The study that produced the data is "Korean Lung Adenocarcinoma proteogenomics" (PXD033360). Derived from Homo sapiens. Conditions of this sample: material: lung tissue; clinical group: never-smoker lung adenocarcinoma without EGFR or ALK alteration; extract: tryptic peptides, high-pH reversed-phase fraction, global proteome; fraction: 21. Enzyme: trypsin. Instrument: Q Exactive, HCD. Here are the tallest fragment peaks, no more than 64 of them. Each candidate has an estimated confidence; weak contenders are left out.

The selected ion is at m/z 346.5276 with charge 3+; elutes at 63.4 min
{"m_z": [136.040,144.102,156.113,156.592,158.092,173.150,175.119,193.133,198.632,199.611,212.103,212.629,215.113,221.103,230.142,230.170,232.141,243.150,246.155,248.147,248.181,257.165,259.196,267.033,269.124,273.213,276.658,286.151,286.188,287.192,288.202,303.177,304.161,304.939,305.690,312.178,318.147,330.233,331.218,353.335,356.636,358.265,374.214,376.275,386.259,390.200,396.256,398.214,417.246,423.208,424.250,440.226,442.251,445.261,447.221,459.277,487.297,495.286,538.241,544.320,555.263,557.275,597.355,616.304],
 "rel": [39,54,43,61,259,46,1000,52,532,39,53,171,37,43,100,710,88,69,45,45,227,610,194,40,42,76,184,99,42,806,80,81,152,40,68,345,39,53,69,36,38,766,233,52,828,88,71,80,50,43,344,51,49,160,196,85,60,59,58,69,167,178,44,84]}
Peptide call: [+229.1629]-GVPNEHR
ID confidence: 98%
Theoretical neutral mass: 1036.5617 Da; Precursor mass error: -0.7 ppm; Neutral mass: 1036.561 Da
Fragment assignments: {"156.592": "y2++", "158.092": "y1-NH3", "175.119": "y1", "212.103": "int(PN)", "230.170": "tag ion", "259.196": "a1", "287.192": "b1", "312.178": "y2", "318.147": "y5-NH3++", "358.265": "a2", "386.259": "b2", "423.208": "y3-H2O", "538.241": "y4-NH3", "555.263": "y4", "597.355": "b4"}
Another precursor seems to contribute: [+229.1629]-GHAGLAGAR, 3+, precursor 346.87. Ions: y2 246.155, y3 303.177, y4 374.214, b2 424.250, y5 487.297, b3 495.286, y6 544.320